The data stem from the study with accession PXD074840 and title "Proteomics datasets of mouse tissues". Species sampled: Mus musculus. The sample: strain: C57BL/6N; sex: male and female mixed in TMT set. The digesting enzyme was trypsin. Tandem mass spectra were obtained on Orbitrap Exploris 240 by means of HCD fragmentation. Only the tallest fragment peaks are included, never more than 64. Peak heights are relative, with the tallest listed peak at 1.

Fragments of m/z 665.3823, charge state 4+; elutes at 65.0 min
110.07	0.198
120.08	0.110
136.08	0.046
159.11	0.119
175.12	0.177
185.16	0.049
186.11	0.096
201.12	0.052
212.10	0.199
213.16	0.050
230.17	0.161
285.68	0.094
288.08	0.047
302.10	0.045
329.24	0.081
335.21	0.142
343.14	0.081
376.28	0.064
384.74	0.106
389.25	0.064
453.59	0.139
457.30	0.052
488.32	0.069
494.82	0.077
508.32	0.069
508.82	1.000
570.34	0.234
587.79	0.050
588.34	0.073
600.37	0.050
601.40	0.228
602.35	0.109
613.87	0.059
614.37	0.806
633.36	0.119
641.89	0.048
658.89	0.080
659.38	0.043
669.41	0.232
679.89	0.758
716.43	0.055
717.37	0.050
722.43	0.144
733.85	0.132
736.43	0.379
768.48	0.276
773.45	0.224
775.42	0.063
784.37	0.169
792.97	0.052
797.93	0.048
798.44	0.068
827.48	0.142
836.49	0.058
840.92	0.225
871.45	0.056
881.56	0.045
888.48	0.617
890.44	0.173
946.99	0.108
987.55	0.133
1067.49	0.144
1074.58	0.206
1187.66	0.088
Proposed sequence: [TMT6plex]-VAGMAK[TMT6plex]PNMIISVN[Deamidated]GDLVTIR (firm)
Modified residues: a TMT 6/10/11-plex tag on the N-terminus, a TMT 6/10/11-plex tag on K6 and deamidation on N14
Molecular formula: C111[13C]8H206N28[15N]2O33S2
Calculated monoisotopic mass: 2657.5014 Da
Error: -0.5 ppm
Share of listed intensity explained: 60%
Backbone bonds with an ion: 16 of 20
Protein match: Fatty acid-binding protein, adipocyte (Fabp4, P04117)
Observed mass: 2657.500 Da
Fragment ions: [(175.12, "y_1+"), (389.25, "y_3+"), (488.32, "y_4+"), (601.40, "y_5+"), (716.43, "y_6+"), (773.45, "y_7+"), (888.48, "y_8+"), (987.55, "y_9+"), (1074.58, "y_10+"), (1187.66, "y_11+"), (329.24, "b_1+"), (457.30, "b_3+"), (588.34, "b_4+"), (508.82, "b_6++"), (614.37, "b_8++"), (679.89, "b_9++"), (736.43, "b_10++"), (792.97, "b_11++"), (836.49, "b_12++"), (871.45, "y_8-NH3+"), (827.48, "b_12-H2O++"), (185.16, "LV-CO internal"), (201.12, "IS internal"), (212.10, "PN internal"), (213.16, "LV internal"), (288.08, "N[Deamidated]GD internal"), (343.14, "PNM internal"), (230.17, "cleaved tag")]